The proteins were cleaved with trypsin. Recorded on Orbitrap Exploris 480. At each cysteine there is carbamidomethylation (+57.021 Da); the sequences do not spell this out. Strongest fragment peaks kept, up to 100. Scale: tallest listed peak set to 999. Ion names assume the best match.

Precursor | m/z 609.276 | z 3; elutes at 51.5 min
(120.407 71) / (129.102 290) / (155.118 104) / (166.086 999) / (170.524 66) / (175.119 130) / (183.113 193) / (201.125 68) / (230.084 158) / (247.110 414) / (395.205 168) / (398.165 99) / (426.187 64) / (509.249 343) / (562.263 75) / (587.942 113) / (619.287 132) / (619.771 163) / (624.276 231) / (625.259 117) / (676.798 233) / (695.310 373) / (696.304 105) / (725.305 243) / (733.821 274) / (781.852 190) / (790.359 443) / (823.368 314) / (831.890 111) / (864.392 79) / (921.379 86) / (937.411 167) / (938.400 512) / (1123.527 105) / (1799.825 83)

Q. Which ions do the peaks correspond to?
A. y8 = 938.400 | y14²⁺ = 790.359 | b2 = 247.110 | y6 = 695.310 | y4 = 509.249 | y7 = 823.368 | y13²⁺ = 733.821 | y13-NH3²⁺ = 725.305 | y12²⁺ = 676.798 | y5 = 624.276 | b2-CH4SO = 183.113 | y14-NH3²⁺ = 781.852 | y3 = 395.205 | y11²⁺ = 619.287 | y1 = 175.119 | precursor-CH4SO³⁺ = 587.942 | y10 = 1123.527 | y8-NH3 = 921.379 | y10²⁺ = 562.263

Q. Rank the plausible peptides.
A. VM(ox)LNDNGKN(deam)QADNYGR
How sure: 90%
Could also be: VM(ox)LNDNGKNQ(deam)ADNYGR, 5%
The peaks do not settle the modification site.

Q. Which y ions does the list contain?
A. y1, y3, y4, y5, y6, y7, y8, y10, y11, y12, y13 and y14.

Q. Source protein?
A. Mitochondrial inner membrane m-AAA protease component YTA12 (YTA12, P40341), residues 234 to 249.

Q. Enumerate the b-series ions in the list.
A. b2.